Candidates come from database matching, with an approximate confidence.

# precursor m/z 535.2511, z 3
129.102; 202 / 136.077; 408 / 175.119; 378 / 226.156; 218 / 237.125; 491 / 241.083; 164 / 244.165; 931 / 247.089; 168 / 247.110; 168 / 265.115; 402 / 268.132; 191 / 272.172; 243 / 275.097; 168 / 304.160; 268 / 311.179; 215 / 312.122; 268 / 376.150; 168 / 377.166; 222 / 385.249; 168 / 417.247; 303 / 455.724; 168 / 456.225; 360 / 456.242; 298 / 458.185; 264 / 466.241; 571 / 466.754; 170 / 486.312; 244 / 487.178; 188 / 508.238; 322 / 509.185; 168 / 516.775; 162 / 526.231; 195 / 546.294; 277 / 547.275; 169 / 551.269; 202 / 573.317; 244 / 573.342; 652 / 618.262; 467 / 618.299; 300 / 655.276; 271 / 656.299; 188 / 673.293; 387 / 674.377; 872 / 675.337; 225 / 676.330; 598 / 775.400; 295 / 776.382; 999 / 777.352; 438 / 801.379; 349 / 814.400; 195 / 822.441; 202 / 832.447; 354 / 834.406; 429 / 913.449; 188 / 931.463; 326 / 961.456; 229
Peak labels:
y1 175.119
y2 272.172
y3 385.249
y4 486.312
y5 573.342
y6 674.377
y7 834.406
y8 931.463
y8++ 466.241
b4 458.185
y8-H2O 913.449
b2-NH3 241.083
b3-NH3 312.122
b6-H2O 655.276
Top candidate: QEAESQPC[Carbamidomethyl]TSTLPR (0.99)
Modified residues: carbamidomethylation on C8
Molecular formula: C64H106N20O26S
Protein: Protein lin-28 homolog B (LIN28B, Q6ZN17)
Residues: 180-193
Taxon: Homo sapiens
Neutral mass: 1602.731 Da

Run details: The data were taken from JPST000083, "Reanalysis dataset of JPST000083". Taxon: Homo sapiens. The sample: strain: 414C2 induced pluripotent stem cell line; material: cells. Proteins were subjected to digestion with trypsin. Instrument | TripleTOF 5600.